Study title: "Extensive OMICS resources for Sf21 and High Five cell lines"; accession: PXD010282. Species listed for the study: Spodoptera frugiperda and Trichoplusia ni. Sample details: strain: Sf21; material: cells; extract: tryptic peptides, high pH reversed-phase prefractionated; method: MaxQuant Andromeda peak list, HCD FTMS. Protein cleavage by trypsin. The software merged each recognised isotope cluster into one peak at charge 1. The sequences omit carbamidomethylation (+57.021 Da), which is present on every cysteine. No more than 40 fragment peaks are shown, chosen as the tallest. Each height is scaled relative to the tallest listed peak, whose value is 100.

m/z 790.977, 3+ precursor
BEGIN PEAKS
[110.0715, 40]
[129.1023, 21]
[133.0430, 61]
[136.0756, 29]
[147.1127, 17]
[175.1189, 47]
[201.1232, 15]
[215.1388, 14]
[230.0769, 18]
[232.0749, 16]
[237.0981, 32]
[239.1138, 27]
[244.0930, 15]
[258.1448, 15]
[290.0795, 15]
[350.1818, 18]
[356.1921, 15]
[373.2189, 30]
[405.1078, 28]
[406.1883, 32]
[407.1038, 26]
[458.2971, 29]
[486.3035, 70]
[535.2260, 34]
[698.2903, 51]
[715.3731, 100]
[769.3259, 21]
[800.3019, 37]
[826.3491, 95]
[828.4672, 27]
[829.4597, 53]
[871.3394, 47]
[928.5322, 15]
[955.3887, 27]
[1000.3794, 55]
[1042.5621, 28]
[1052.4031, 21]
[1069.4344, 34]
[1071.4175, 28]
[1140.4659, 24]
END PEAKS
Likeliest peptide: HTWMEDAEACANEGAYECAR
Confidence: confident, 99%
Explained intensity: 57%
Backbone bonds with an ion: 14 of 19
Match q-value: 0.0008
Measured neutral mass: 2369.909 Da
Ion assignments:
BEGIN PEAKS
[110.0715, 40] [imm H]
[129.1023, 21] [?]
[133.0430, 61] [imm C(cam)]
[136.0756, 29] [imm Y]
[147.1127, 17] [?]
[175.1189, 47] [y1]
[201.1232, 15] [?]
[215.1388, 14] [?]
[230.0769, 18] [?]
[232.0749, 16] [AC internal]
[237.0981, 32] [?]
[239.1138, 27] [b2]
[244.0930, 15] [NE internal]
[258.1448, 15] [?]
[290.0795, 15] [EC internal]
[350.1818, 18] [?]
[356.1921, 15] [?]
[373.2189, 30] [?]
[405.1078, 28] [?]
[406.1883, 32] [y3]
[407.1038, 26] [?]
[458.2971, 29] [?]
[486.3035, 70] [?]
[535.2260, 34] [y4]
[698.2903, 51] [y5]
[715.3731, 100] [?]
[769.3259, 21] [y6]
[800.3019, 37] [b6]
[826.3491, 95] [y7]
[828.4672, 27] [?]
[829.4597, 53] [?]
[871.3394, 47] [b7]
[928.5322, 15] [?]
[955.3887, 27] [y8]
[1000.3794, 55] [b8]
[1042.5621, 28] [?]
[1052.4031, 21] [y9-NH3]
[1069.4344, 34] [y9]
[1071.4175, 28] [b9]
[1140.4659, 24] [y10]
END PEAKS